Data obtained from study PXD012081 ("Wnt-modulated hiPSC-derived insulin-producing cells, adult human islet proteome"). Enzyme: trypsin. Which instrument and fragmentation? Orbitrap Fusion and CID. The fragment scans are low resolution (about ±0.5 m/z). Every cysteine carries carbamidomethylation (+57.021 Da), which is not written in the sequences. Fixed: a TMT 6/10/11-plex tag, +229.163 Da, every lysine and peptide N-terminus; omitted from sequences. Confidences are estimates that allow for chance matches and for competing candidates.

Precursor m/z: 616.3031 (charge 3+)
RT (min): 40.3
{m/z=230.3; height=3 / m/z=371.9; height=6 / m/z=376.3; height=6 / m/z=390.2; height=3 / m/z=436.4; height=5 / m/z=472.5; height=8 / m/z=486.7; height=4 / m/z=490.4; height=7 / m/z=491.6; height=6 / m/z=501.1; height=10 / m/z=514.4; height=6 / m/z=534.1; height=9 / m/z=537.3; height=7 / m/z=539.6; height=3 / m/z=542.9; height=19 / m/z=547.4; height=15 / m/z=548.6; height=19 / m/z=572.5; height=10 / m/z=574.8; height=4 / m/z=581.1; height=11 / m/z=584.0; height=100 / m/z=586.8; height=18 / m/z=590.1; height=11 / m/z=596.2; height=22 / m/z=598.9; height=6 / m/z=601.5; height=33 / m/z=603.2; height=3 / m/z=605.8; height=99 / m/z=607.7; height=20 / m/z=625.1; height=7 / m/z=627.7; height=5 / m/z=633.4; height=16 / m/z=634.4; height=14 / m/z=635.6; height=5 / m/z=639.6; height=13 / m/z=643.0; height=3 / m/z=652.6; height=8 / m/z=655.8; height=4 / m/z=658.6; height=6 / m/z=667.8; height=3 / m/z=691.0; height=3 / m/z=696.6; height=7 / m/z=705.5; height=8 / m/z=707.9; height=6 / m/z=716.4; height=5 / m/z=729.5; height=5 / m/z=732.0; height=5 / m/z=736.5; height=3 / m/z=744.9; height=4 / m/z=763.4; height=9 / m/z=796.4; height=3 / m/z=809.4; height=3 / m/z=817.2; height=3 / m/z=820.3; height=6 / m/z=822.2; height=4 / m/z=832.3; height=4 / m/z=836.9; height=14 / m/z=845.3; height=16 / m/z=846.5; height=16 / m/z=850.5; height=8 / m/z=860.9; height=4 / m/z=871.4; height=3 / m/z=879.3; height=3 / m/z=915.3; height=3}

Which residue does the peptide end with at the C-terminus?
It is arginine (R).

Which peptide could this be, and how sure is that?
CFPESYTTEATRR
Reliability: almost certain, 99%
Next best: nothing close

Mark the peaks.
| m/z | ion |
|---|---|
| 542.9 | y9^2 |
| 607.7 | y10^2 |
| 729.5 | y12^2 |
| 390.2 | b1 |
| 537.3 | b2 |
| 763.4 | b4 |
| 850.5 | b5 |
| 836.9 | b12^2 |
| 534.1 | y9-H2O^2 |

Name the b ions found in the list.
b1, b2, b4, b5 and b12.